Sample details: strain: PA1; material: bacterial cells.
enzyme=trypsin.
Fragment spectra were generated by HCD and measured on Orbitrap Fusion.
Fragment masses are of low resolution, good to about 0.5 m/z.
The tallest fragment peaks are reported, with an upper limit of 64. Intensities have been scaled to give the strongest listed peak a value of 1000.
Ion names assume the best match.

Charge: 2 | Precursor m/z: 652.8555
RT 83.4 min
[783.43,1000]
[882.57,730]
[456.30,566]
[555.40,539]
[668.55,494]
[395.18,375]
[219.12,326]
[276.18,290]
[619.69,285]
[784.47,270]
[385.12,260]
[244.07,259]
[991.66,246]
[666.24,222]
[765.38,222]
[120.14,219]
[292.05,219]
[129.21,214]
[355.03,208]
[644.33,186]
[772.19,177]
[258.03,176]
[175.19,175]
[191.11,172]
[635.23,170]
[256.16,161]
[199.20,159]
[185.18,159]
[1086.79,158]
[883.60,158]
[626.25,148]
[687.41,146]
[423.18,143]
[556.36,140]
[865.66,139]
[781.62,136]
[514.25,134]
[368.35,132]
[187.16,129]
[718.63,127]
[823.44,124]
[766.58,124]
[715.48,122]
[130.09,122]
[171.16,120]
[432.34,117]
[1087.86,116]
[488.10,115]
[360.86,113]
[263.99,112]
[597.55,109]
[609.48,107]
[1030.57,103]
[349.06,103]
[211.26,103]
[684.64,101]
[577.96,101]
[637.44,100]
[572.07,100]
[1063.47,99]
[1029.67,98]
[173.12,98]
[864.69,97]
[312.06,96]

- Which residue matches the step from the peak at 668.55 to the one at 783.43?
  That is a gap of 114.88, so it matches aspartate (D) (residue mass 115.03).

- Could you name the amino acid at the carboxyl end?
  That is arginine (R).

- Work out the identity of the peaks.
    175.19 y1
  456.30 y4
  555.40 y5
  668.55 y6
  783.43 y7
  882.57 y8
  1029.67 y9
  1086.79 y10
  219.12 b2
  276.18 b3
  423.18 b4
  637.44 b6
  258.03 b3-H2O
  191.11 a2
  395.18 a4
  120.14 imm(F)
  556.36 y5+i
  784.47 y7+i
  883.60 y8+i
  1087.86 y10+i

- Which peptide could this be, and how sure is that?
  * MSGFVDLVAPLR (confidence 0.99)